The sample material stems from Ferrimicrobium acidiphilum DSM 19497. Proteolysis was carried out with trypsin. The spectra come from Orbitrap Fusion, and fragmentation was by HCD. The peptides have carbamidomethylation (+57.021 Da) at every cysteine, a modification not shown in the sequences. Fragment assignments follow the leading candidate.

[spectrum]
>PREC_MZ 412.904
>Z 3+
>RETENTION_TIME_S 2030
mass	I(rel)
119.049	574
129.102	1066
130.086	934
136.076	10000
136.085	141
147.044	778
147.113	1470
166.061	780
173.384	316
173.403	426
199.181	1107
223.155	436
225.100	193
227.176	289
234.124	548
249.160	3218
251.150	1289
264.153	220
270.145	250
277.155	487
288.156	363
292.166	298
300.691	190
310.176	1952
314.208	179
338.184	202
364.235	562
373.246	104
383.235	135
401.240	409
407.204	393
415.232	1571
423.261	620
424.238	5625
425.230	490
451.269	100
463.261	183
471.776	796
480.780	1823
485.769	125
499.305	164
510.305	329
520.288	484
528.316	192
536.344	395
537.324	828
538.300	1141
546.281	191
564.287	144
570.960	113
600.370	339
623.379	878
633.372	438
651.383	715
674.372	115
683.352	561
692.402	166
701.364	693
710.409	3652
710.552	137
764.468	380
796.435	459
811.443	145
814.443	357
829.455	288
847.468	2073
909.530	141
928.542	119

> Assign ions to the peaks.
147.11 y1 +K, 310.18 y2 +Y, 423.26 y3 +L, 536.34 y4 +L, 623.38 y5 +S, 710.41 y6 +S, 847.47 y7 +H, 424.24 y7^2, 480.78 y8^2 +I, 537.32 y9^2 +I, 277.16 b2 +YI, 264.15 b4^2 +IH, 701.36 b6 +SS, 814.44 b7 +L, 129.10 y1-18, 130.09 y1-17, 292.17 y2-18, 692.40 y6-18, 829.46 y7-18, 415.23 y7-18^2, 471.78 y8-18^2, 528.32 y9-18^2, 683.35 b6-18, 796.44 b7-18, 249.16 a2, 199.18 int II-28, 223.16 int IH-28, 225.10 int HS, 227.18 int II, 251.15 int IH, 270.15 int SSL-18, 288.16 int SSL, 314.21 int SLL, 338.18 int IHS, 364.24 int IIH, 401.24 int SSLL, 451.27 int IIHS, 136.08 immonium Y

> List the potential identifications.
YIIHSSLLYK, firm